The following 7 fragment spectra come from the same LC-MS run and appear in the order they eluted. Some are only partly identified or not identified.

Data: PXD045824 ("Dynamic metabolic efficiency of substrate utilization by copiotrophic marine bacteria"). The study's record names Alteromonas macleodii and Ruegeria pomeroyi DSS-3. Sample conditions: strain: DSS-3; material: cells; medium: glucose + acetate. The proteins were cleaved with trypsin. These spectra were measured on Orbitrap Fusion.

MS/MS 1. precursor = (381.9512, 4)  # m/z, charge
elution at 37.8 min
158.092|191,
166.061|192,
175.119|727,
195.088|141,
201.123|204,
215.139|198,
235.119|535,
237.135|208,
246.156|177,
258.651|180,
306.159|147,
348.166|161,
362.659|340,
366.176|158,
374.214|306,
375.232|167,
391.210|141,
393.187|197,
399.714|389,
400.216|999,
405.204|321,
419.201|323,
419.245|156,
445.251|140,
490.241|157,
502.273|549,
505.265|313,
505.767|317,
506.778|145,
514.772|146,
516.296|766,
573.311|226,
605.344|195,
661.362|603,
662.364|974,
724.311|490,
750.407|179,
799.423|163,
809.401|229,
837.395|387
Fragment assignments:
y1-NH3: 158.092
y1: 175.119
y2: 246.156
b7++: 362.659
y3: 374.214
b8++: 419.201
y4: 445.251
y5: 502.273
y11-H2O++: 505.767
y11++: 514.772
y6: 573.311
b7: 724.311
a8: 809.401
b8: 837.395
Interpretation: SHRNDGGLIAGAQAR as its M+2 isotope - secure, 99%
Explained intensity: 36%
Cleavages seen: 9 of 14
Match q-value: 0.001
Protein's organism: Ruegeria pomeroyi
Observed mass: 1523.776 Da (M+2 peak)

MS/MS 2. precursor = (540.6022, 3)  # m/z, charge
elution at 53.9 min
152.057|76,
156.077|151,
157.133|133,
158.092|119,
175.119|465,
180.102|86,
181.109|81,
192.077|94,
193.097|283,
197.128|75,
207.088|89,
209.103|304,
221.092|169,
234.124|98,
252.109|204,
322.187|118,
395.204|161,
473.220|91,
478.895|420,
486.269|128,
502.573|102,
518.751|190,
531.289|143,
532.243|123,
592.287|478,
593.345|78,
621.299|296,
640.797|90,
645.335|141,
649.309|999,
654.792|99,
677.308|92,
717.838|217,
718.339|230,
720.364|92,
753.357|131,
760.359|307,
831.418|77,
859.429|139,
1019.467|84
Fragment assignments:
a2: 157.133
y1-NH3: 158.092
y1: 175.119
int AH-CO: 181.109
int GY-CO: 193.097
int AH: 209.103
int GY: 221.092
int HN: 252.109
b3: 322.187
y3: 395.204
y12+++: 478.895
y13+++: 502.573
y9++: 518.751
y10++: 592.287
y5: 621.299
y11-NH3++: 640.797
y11++: 649.309
y12++: 717.838
y12++ 13C: 718.339
y13++: 753.357
y7-NH3: 831.418
y9-NH3: 1019.467
Interpretation: IAHNFGMARPEGYR as its M+1 isotope - secure, 99%
Explained intensity: 72%
Cleavages seen: 8 of 13
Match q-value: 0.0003
Protein's organism: Ruegeria pomeroyi
Observed mass: 1618.785 Da (M+1 peak)

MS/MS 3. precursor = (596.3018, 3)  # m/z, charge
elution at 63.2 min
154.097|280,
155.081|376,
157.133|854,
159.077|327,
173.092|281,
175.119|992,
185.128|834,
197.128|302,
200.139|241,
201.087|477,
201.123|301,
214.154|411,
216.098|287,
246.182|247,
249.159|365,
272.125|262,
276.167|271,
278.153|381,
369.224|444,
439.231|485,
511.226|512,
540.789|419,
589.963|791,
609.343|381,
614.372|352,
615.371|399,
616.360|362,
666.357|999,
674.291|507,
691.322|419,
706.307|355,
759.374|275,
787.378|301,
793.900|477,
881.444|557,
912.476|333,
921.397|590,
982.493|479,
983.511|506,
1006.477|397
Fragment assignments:
int TG: 159.077
y1: 175.119
int TGG: 216.098
y2: 276.167
y3: 439.231
b5-NH3: 511.226
precursor-H2O+++: 589.963
y5: 609.343
y6: 666.357
b6-NH3: 674.291
b6: 691.322
b7-NH3: 787.378
y15++: 793.900
y9: 881.444
y10: 982.493
Interpretation: QAGDRYITGGTGGLYTR as its M+1 isotope - secure, 99%
Explained intensity: 44%
Cleavages seen: 9 of 16
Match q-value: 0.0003
Protein's organism: Ruegeria pomeroyi
Observed mass: 1785.884 Da (M+1 peak)

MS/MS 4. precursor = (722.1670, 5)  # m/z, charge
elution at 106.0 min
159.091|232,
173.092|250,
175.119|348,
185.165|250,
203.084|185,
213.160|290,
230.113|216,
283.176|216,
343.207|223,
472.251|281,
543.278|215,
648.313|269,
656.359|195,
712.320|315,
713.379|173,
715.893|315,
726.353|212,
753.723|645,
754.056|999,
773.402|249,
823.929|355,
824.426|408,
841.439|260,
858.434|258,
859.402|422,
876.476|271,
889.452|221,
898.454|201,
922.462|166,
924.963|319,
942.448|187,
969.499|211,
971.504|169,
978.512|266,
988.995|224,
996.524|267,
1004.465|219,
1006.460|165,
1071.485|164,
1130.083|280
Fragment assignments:
y1: 175.119
int AM: 203.084
int PGK: 283.176
b5: 543.278
b6: 656.359
b7: 713.379
y13++: 715.893
y21+++: 753.723
y21+++ 13C: 754.056
y14++: 773.402
y15++: 823.929
b8-NH3: 824.426
b8: 841.439
y16++: 889.452
y25+++: 898.454
y17++: 924.963
b10: 969.499
y18++: 988.995
y21++: 1130.083
Interpretation: KEGVELGQAGFTEPGKQAMTDEETRPFAGLAALR as its M+2 isotope - probable, 90%
Explained intensity: 54%
Cleavages seen: 14 of 33
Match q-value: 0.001
Protein's organism: Ruegeria pomeroyi
Observed mass: 3605.799 Da (M+2 peak)

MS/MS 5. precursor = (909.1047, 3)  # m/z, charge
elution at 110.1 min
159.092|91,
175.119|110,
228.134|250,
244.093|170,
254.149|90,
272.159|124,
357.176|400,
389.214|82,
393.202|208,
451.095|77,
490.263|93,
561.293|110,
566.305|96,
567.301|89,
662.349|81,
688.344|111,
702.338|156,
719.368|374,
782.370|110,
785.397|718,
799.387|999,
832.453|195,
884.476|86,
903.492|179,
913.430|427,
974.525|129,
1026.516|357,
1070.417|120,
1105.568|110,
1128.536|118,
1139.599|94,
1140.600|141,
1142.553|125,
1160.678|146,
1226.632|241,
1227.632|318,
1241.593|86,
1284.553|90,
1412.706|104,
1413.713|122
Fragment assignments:
b2: 228.134
int IGT-H2O: 254.149
int IGT: 272.159
b3: 357.176
y3: 389.214
y4: 490.263
y5: 561.293
y6: 662.349
y7-NH3: 702.338
y7: 719.368
y8: 832.453
y9: 903.492
y10: 974.525
y11: 1105.568
y22++: 1128.536
Interpretation: INEIGVQTDQEAQTAMAAIGTATNQK plus a sodium ion in place of a proton (+21.982 Da), site not determined - uncertain, 40%
Observed mass: 2724.292 Da

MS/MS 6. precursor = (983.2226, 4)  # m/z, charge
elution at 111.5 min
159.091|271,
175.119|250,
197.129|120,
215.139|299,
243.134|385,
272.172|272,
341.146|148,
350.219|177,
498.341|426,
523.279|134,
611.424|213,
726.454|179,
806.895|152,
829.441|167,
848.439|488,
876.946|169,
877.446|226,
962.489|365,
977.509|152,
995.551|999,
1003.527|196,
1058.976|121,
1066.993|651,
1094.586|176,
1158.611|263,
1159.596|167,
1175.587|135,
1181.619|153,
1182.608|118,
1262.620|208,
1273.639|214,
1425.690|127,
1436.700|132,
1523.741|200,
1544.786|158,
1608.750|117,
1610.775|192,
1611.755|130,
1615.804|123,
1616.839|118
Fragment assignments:
imm W: 159.091
y1: 175.119
b2-H2O: 197.129
b2: 215.139
y2: 272.172
int PNE: 341.146
y4: 523.279
b14++: 806.895
b7: 829.441
y7: 848.439
y8: 962.489
y18++: 1066.993
b10: 1094.586
y10: 1175.587
b11: 1181.619
y11: 1262.620
y12: 1425.690
y14-H2O: 1611.755
Interpretation: ITLTDREPPASWNMAIPNEYGFYSNVNPEVNHPR as its M+1 isotope - probable, 90%
Explained intensity: 46%
Cleavages seen: 14 of 33
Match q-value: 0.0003
Protein's organism: Ruegeria pomeroyi
Observed mass: 3928.861 Da (M+1 peak)

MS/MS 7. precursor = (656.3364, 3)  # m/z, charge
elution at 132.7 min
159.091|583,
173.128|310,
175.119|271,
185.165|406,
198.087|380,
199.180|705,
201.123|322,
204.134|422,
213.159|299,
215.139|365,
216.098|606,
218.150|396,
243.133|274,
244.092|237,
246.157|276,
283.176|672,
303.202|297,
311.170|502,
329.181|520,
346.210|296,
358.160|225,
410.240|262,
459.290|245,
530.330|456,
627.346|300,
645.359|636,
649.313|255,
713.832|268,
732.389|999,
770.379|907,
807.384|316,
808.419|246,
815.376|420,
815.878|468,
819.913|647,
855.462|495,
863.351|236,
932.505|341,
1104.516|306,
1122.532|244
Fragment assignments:
int LV-CO: 185.165
b3-H2O: 198.087
y2-NH3: 201.123
int LV: 213.159
int TL: 215.139
b3: 216.098
y2: 218.150
int LE: 243.133
b4-H2O: 311.170
b4: 329.181
y3: 346.210
int LED: 358.160
b5-H2O: 410.240
y4: 459.290
y5: 530.330
y6-H2O: 627.346
y6: 645.359
y12++: 649.313
y13++: 713.832
y7: 732.389
y14++: 770.379
y15++: 819.913
y9: 932.505
b11-H2O: 1104.516
b11: 1122.532
Interpretation: GGTLVLEDVESLSDALQAK, carrying a sodium ion in place of a proton (+21.982 Da) at an undetermined site - probable, 90%
Protein's organism: Ruegeria pomeroyi
Observed mass: 1965.987 Da